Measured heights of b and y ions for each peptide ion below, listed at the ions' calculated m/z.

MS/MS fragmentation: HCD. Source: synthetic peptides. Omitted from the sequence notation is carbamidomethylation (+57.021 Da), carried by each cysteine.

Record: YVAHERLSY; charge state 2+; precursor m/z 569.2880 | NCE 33
182.081 5 = y1;
263.139 22 = b2;
269.113 4 = y2;
334.174 2 = y5++;
334.176 2 = b3;
378.693 3 = b6++;
402.704 42 = y6++;
435.235 2 = b7++;
438.222 39 = y7++;
471.235 2 = b4;
478.751 5 = b8++;
487.756 18 = y8++;
538.298 10 = y4;
600.278 1 = b5;
667.341 32 = y5;
756.379 2 = b6;
804.400 36 = y6;
869.463 1 = b7;
875.437 100 = y7;
956.495 1 = b8;
974.505 9 = y8

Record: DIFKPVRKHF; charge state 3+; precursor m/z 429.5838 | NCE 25
166.086 18 = y1;
229.118 12 = b2;
303.145 8 = y2;
376.187 1 = b3;
392.235 20 = y6++;
456.282 23 = y7++;
492.803 8 = b8++;
529.817 100 = y8++;
561.333 13 = b9++;
586.359 2 = y9++;
686.410 1 = y5;
783.462 39 = y6;
984.599 1 = b8

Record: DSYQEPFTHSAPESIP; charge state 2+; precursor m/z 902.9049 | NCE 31
116.071 98 = y1;
203.066 9 = b2;
229.155 14 = y2;
366.130 19 = b3;
494.188 25 = b4;
542.282 9 = y5;
613.319 9 = y6;
623.231 29 = b5;
788.831 10 = b14++;
1192.491 15 = b10;
1263.528 100 = b11

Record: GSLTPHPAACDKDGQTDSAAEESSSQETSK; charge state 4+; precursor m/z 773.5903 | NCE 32
145.061 6 = b2;
147.113 11 = y1;
234.145 23 = y2;
258.145 9 = b3;
297.156 4 = b6++;
335.193 32 = y3;
359.193 26 = b4;
383.682 4 = y7++;
427.199 5 = y8++;
464.235 19 = y4;
592.294 18 = y5;
593.304 25 = b6;
679.326 55 = y6;
766.358 60 = y7;
768.349 18 = b15++;
818.873 7 = b16++;
832.431 5 = b9;
853.390 100 = y8;
876.386 30 = b17++;
919.902 30 = b18++;
955.421 37 = b19++;
982.416 79 = b29+++;
982.432 79 = y9;
990.939 36 = b20++;
1055.461 29 = b21++;
1107.489 8 = b11;
1111.475 38 = y10;
1119.982 9 = b22++;
1182.512 16 = y11;
1250.025 4 = y24++;
1350.611 4 = b13;
1517.663 4 = y29++

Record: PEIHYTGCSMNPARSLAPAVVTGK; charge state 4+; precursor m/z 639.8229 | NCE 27
147.113 7 = y1;
204.134 11 = y2;
227.103 10 = b2;
239.126 3 = b4++;
252.163 1 = y5++;
305.182 21 = y3;
320.658 7 = b5++;
336.208 62 = y7++;
340.187 2 = b3;
371.182 22 = b6++;
371.727 5 = y8++;
399.693 11 = b7++;
404.250 12 = y4;
422.922 7 = y13+++;
460.937 4 = y14+++;
477.246 20 = b4;
479.708 18 = b8++;
503.319 8 = y5;
523.224 26 = b9++;
538.910 4 = b14+++;
567.921 11 = b15+++;
574.356 10 = y6;
585.354 2 = y12++;
586.971 3 = y17+++;
588.744 4 = b10++;
605.615 3 = b16+++;
629.294 15 = b17+++;
633.880 100 = y13++;
639.661 51 = y19+++;
645.766 16 = b11++;
671.409 49 = y7;
690.902 74 = y14++;
718.347 4 = b20+++;
739.702 5 = y21+++;
741.357 9 = b6;
756.422 23 = y15++;
777.396 9 = y22+++;
798.378 8 = b7;
799.938 32 = y16++;
820.411 7 = y23+++;
851.377 8 = b15++;
879.953 10 = y17++;
907.919 8 = b16++;
908.464 35 = y18++;
943.438 29 = b17++;
958.409 5 = b8;
958.988 8 = y19++;
1045.441 9 = b9

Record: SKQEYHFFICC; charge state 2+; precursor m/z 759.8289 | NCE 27
179.048 26 = y1;
216.134 14 = b2;
339.079 100 = y2;
344.193 6 = b3;
387.182 4 = b6++;
452.163 19 = y3;
473.235 4 = b4;
534.251 7 = b8++;
590.793 8 = b9++;
599.232 6 = y4;
636.299 6 = b5;
670.808 26 = b10++;
716.313 1 = y10++;
746.300 7 = y5;
773.358 17 = b6;
883.359 11 = y6;
920.426 16 = b7;
1046.422 7 = y7;
1067.495 24 = b8;
1175.465 5 = y8;
1180.579 51 = b9;
1303.523 11 = y9;
1340.609 11 = b10

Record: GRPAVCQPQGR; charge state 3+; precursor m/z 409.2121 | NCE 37
175.119 15 = y1;
214.130 20 = b2;
229.130 9 = y4++;
232.140 14 = y2;
241.148 6 = b5++;
311.183 1 = b3;
321.163 3 = b6++;
360.199 18 = y3;
382.220 52 = b4;
457.252 100 = y4;
481.288 52 = b5;
585.310 5 = y5;
641.319 10 = b6;
745.341 4 = y6;
769.377 3 = b7

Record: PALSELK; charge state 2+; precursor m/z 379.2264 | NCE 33
147.113 59 = y1;
169.097 72 = b2;
260.197 72 = y2;
282.181 21 = b3;
369.213 8 = b4;
389.239 9 = y3;
476.271 45 = y4;
498.256 13 = b5;
589.356 56 = y5;
611.340 1 = b6;
660.393 100 = y6

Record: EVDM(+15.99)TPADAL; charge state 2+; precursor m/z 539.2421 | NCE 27
132.102 100 = y1;
203.139 41 = y2;
229.118 14 = b2;
318.166 5 = y3;
486.256 17 = y5;
592.228 32 = b5;
760.318 7 = b7;
875.345 29 = b8;
946.382 22 = b9

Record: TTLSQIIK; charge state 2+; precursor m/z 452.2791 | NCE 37
147.113 72 = y1;
203.103 48 = b2;
260.197 66 = y2;
373.281 31 = y3;
501.340 12 = y4;
588.372 100 = y5;
701.456 68 = y6;
802.503 16 = y7

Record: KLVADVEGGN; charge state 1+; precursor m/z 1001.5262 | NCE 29
376.146 34 = y4;
412.292 33 = b4;
527.319 86 = b5;
626.387 100 = b6;
755.430 92 = b7;
812.451 32 = b8;
869.473 35 = b9